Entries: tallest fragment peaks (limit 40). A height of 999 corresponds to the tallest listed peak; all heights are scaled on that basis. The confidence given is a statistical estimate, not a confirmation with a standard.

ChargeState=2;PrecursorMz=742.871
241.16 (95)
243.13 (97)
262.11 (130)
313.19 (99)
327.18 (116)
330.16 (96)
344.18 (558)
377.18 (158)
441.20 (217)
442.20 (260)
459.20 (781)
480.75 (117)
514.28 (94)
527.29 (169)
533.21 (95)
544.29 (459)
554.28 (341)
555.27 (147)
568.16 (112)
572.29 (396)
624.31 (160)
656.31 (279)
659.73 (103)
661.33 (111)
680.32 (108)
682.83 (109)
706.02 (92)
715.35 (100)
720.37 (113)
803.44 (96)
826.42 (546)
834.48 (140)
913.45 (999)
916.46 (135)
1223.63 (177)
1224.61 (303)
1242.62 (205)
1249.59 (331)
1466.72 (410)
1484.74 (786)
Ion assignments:
* 555.27 = y5
* 656.31 = y6 +T
* 826.42 = y8 +GL
* 913.45 = y9 +S
* 1242.62 = y12 +TDI
* 243.13 = b2 +EI
* 344.18 = b3 +T
* 459.20 = b4 +D
* 572.29 = b5 +I
* 1223.63 = b12
* 1224.61 = y12-18
* 441.20 = b4-18
* 554.28 = b5-18
* 544.29 = a5
* 1484.74 = parent
Peptide call: EITDISGLTHGVGW, probability 99%
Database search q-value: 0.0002
Taxon: Akkermansia muciniphila
Termini: one end was not made by the enzyme
Stretches of unproven order: E1-I2, G7-L8, H10-V12, G13-W14

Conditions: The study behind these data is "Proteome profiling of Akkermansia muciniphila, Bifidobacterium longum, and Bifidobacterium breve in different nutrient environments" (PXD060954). The sample material stems from Akkermansia muciniphila ATCC BAA-835. Sample conditions: strain: ATCC BAA-835; treatment: monoculture; medium: BHI base medium; material: cell pellet; time: 24 h. The sample was digested using trypsin. The instrument used was timsTOF Pro.